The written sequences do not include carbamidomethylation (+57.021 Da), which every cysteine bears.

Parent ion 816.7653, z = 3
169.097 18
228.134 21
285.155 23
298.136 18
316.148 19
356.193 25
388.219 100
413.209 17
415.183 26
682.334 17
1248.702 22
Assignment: VQGAYPAPTTDVPVHAELTIPGSK (tentative)
Precursor neutral mass: 2447.274 Da
Interpreted peaks: {"169.097": "PA internal", "228.134": "b2", "285.155": "b3", "316.148": "TDV internal", "356.193": "b4", "388.219": "y4", "415.183": "PTTD internal", "1248.702": "y12"}

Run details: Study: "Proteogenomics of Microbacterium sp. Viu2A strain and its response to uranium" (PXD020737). Species sampled: Microbacterium sp. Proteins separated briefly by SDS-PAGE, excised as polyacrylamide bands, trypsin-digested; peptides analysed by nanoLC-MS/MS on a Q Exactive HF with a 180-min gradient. Sample conditions: strain: Viu2A. enzyme=trypsin. These spectra were measured on Q Exactive HF.